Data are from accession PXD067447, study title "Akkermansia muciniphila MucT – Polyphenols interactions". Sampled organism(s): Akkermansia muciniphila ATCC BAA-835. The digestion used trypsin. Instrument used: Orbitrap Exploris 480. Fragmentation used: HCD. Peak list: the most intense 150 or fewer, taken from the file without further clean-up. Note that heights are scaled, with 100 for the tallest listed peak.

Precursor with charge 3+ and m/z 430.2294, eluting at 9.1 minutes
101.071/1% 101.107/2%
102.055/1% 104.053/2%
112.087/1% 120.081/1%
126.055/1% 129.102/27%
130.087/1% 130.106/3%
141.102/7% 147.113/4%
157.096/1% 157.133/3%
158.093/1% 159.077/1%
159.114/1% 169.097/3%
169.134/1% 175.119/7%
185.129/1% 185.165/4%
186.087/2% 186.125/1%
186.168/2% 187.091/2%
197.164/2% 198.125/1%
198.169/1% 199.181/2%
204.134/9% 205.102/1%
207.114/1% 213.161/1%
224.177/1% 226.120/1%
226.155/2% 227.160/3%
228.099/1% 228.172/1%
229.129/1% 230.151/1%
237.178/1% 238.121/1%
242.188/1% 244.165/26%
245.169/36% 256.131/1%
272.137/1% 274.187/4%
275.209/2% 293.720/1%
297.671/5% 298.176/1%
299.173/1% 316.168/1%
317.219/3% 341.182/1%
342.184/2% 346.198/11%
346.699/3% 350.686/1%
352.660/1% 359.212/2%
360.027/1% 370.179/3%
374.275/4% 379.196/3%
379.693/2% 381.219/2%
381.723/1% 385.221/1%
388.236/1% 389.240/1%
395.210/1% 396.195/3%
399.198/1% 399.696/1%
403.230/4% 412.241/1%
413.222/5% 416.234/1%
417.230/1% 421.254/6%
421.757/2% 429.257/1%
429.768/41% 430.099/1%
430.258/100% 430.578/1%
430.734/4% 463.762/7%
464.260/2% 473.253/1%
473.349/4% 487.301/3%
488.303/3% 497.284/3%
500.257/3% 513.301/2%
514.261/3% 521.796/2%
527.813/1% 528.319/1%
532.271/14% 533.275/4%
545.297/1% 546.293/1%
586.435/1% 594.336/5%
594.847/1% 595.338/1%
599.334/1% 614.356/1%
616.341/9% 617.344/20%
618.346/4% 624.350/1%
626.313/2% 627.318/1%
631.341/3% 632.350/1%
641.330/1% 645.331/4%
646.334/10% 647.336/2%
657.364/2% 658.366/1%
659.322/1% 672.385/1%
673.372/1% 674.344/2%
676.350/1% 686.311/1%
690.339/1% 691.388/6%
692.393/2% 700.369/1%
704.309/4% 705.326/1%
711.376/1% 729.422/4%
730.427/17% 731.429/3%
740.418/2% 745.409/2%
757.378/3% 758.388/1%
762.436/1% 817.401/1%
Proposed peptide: KRFDEISTHR
Confidence: strong
Formula: C55H89N19O17 | Mass error: -1.6 ppm | Explained intensity: 5% | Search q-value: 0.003 | Protein: Rad50/SbcC-type AAA domain-containing protein (Amuc_0328, B2UMW2) | Location: 395-404 | Species: Akkermansia muciniphila | Precursor neutral mass: 1287.666 Da
Fragment assignments: 101.107 a1, 102.055 imm E, 112.087 imm R-NH3, 120.081 imm F, 158.093 y1-NH3, 175.119 y1, 207.114 y3²⁺, 395.210 b6²⁺, 396.195 y3-NH3, 413.222 y3, 500.257 y4, 659.322 b5-NH3, 676.350 b5